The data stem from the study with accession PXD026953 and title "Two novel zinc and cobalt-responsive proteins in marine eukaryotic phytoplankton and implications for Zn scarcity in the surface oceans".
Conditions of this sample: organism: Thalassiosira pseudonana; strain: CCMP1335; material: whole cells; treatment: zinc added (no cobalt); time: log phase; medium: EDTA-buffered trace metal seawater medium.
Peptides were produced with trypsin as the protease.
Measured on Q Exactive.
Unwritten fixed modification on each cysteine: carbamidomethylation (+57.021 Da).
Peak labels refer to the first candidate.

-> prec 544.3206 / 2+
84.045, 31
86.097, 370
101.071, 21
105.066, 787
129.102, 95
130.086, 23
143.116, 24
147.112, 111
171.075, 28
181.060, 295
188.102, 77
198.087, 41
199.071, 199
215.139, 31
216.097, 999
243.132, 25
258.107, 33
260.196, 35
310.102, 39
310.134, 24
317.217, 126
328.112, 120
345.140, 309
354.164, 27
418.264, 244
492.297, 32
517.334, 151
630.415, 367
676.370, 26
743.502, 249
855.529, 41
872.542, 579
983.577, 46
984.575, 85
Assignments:
147.112,y1
260.196,y2
317.217,y3
418.264,y4
517.334,y5
630.415,y6
743.502,y7
872.542,y8
216.097,b2
345.140,b3
129.102,y1-H2O
130.086,y1-NH3
983.577,y9-NH3
492.297,y9-NH3++
198.087,b2-H2O
199.071,b2-NH3
328.112,b3-NH3
188.102,a2
215.139,int. EI-CO
243.132,int. EI
258.107,int. QE
84.045,E-H2O immonium
86.097,L/I immonium
101.071,Q immonium
Possible identities: {"SQEILVTGIK": 0.99}
Modified residues: none
Theoretical neutral mass: 1086.6285 Da
Intensity explained: 76%
Protein match: ATP synthase subunit beta (THAPS_41256, B5YP88)
Neutral mass: 1086.627 Da